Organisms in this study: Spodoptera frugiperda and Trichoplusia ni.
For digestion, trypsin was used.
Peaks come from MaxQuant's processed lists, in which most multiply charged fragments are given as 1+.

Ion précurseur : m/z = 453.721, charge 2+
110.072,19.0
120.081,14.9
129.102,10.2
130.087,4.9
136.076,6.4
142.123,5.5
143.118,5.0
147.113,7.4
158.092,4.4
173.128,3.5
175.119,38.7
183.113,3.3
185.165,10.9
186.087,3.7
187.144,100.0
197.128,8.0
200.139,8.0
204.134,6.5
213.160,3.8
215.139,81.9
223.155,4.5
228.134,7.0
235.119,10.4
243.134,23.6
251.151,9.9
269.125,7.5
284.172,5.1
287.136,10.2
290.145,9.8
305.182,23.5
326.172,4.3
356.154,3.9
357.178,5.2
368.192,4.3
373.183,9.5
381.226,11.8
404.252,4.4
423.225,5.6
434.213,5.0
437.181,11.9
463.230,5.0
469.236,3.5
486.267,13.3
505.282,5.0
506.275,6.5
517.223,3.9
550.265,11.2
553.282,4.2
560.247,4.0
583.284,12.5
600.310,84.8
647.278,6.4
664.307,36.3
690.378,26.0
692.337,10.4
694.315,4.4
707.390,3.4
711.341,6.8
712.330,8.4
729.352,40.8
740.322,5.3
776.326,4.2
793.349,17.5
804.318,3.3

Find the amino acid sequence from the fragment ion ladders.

The uncharged mass of the precursor at m/z 453.721 (2+) is 905.427 Da.

y ions read from the C-terminal end; the starting point is water plus a proton (19.018):
y1 175.119: +156.101 = R
y2 290.145: +115.026 = D
y3 437.181: +147.036 = M(+15.99)
y4 550.265: +113.084 = L/I
y5 664.307: +114.042 = N
y6 793.349: +129.042 = E
From the final y ion to the full peptide (MH+): 113.09 = L/I

b fragments, read from the N-terminus, starting with one proton (1.007):
b2 243.134: +242.127 = perhaps E + L/I, or K + N (order unknown)
b3 357.178: +114.044 = N

The spectrum matches LENLM(ox)DR, whose calculated mass is 905.428 Da. The mass differences alone cannot distinguish L from I.

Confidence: very strong
Peak identities:
600.31 → y_5-CH4SO
215.14 → a_2
729.35 → y_6-CH4SO
175.12 → y_1
664.31 → y_5
243.13 → b_2
793.35 → y_6
486.27 → y_4-CH4SO
437.18 → y_3
550.27 → y_4
290.15 → y_2
373.18 → y_3-CH4SO
647.28 → y_5-NH3
357.18 → b_3
158.09 → y_1-NH3
776.33 → y_6-NH3